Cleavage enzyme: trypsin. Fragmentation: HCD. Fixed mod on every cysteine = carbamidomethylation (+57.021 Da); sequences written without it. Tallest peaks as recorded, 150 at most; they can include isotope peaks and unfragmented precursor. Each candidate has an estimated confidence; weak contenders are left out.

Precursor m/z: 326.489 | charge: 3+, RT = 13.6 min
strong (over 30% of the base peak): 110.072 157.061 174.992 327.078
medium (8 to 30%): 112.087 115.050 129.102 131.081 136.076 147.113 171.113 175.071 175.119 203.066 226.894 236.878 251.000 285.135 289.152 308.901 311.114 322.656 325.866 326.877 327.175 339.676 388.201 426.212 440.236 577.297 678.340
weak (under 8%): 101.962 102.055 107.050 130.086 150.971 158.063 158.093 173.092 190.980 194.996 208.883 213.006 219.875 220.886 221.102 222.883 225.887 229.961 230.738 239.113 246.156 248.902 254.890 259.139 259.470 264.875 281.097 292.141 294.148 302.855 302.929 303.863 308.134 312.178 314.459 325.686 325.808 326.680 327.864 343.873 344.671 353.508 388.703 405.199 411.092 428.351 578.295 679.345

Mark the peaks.
175.119 [y1+] | 312.178 [y2+] | 440.236 [y3+] | 577.297 [y4+] | 289.152 [y4++] | 678.340 [y5+] | 339.676 [y5++] | 388.201 [y6++] | 259.139 [y6+++] | 203.066 [b2+] | 158.093 [y1-NH3+] | 175.071 [a2+] | 110.072 [immonium H] | 112.087 [immonium R-NH3] | 388.703 [y6++ isotope] | 578.295 [y4+ isotope] | 679.345 [y5+ isotope]

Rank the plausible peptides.
SDPTHQHR (0.99)